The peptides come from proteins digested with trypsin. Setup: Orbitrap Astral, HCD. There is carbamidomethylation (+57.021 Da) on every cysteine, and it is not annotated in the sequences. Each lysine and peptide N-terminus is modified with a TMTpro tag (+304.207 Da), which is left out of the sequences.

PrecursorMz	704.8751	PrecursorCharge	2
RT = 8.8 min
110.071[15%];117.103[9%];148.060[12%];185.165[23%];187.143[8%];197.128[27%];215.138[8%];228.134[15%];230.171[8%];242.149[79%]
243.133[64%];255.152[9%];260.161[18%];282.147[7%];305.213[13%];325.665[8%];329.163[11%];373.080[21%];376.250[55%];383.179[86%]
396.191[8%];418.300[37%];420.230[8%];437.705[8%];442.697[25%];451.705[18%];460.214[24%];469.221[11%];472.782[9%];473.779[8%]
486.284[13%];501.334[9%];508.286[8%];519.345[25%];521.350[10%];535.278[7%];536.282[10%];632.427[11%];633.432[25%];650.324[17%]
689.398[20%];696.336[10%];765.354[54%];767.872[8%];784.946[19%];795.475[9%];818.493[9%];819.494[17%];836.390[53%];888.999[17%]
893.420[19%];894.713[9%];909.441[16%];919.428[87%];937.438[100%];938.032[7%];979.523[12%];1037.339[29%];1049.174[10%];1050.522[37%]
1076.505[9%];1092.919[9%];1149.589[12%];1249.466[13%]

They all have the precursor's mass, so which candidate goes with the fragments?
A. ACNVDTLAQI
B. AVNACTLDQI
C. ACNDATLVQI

Best fit: C
Counting the matched b and y ions gives 5 for A, 3 for B and 9 for C.

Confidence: very strong, 99%
Peak identities: y(2)-H2O = 242.149, y(2)-NH3 = 243.133, y(2) = 260.161, tag ion = 305.213, b(1) = 376.250, a(2) = 508.286, b(2) = 536.282, b(3) = 650.324, b(4) = 765.354, b(5) = 836.390, a(6) = 909.441, b(6)-H2O = 919.428, b(6) = 937.438, b(7) = 1050.522, b(8) = 1149.589